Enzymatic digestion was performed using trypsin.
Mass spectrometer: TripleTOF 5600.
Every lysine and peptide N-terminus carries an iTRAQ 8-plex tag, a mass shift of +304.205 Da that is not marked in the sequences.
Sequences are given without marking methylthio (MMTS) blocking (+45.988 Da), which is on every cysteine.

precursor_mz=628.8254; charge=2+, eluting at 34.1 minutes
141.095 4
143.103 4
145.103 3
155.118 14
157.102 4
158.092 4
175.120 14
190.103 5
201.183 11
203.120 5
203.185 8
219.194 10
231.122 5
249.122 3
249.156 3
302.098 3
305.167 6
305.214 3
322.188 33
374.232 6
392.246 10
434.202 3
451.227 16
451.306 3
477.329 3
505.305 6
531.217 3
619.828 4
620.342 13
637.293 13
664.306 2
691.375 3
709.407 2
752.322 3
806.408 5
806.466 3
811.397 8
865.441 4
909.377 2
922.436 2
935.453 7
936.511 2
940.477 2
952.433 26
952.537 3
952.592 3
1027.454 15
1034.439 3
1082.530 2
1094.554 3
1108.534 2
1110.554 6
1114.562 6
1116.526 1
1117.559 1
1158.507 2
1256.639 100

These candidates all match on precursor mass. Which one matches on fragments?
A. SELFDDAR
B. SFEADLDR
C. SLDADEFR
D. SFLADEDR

(C)

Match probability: 0.99
Peak labels:
ion	m/z
prec	1256.639
y2	322.188
y3	451.227
y1	175.120
y5	637.293
b1	392.246
b6	935.453
b5	806.408
prec-H2O 2+	619.828
y1-NH3	158.092
a2	477.329
y6	752.322
DAD internal	302.098
cleaved tag	305.214
y3-NH3	434.202
b7	1082.530